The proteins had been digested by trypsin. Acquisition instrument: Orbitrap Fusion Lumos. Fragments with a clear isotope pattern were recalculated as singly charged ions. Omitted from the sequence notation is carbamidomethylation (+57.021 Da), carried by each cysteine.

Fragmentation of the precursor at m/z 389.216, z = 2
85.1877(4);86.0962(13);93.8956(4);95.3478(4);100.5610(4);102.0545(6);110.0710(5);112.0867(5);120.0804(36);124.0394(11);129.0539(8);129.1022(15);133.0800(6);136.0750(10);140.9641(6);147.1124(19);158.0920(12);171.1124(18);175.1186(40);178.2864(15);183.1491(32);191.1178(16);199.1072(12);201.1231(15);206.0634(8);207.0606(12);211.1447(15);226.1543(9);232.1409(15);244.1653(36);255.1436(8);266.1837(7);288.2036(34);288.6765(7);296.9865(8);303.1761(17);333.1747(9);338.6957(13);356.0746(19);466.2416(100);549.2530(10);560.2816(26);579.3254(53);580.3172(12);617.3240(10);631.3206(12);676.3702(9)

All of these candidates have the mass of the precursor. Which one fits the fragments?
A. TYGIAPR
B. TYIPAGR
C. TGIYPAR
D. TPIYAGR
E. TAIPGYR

Option D. Ion matches (b and y): 3 for A, 5 for B, 3 for C, 8 for D and 4 for E.

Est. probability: 0.98
Peak labels: 86.0962 = imm(L/I), 112.0867 = imm(R-NH3), 136.0750 = imm(Y), 158.0920 = y1-NH3+, 171.1124 = a2+, 175.1186 = y1+, 183.1491 = internal-PI-CO, 199.1072 = b2+, 211.1447 = internal-PI, 232.1409 = y2+, 303.1761 = y3+, 338.6957 = y6++, 466.2416 = y4+, 579.3254 = y5+, 676.3702 = y6+